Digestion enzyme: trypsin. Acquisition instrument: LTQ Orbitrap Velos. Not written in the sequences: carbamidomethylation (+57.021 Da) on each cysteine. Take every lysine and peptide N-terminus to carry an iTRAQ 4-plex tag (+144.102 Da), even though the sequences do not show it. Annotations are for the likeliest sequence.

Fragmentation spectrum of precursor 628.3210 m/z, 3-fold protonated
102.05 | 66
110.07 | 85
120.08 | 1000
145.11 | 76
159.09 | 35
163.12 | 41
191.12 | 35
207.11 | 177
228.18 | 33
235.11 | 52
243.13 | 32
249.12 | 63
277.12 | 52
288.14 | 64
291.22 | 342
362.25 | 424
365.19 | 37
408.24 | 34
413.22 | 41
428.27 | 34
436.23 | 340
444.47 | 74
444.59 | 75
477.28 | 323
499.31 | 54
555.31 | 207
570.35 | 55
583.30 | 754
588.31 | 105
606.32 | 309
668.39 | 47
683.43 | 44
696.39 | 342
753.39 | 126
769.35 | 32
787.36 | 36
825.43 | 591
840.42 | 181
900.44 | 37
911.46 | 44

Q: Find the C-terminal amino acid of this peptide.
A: Lysine, K.

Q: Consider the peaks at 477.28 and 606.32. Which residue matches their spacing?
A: Here the gap is 129.04, a match for glutamate (E) with its residue mass of 129.04.

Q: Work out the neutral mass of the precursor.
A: By the relation M = (m/z − 1.00728) × 3, M is 1881.941 Da.

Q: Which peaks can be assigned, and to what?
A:
| m/z | ion |
|---|---|
| 291.22 | y1 +K |
| 362.25 | y2 +A |
| 477.28 | y3 +D |
| 606.32 | y4 +E |
| 753.39 | y5 +F |
| 840.42 | y6 +S |
| 911.46 | y7 +A |
| 365.19 | b2 +GY |
| 436.23 | b3 +A |
| 583.30 | b4 +F |
| 696.39 | b5 +I |
| 825.43 | b6 +E |
| 588.31 | y4-H2O |
| 408.24 | a3 |
| 555.31 | a4 |
| 668.39 | a5 |
| 207.11 | int YA-CO |
| 235.11 | int YA |
| 243.13 | int IE |
| 249.12 | int EF-CO |
| 277.12 | int EF |
| 102.05 | imm E |
| 120.08 | imm F |

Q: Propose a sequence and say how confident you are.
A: GYAFIEFASFEDAK
Reliability: high, 99%
Close rivals: none in contention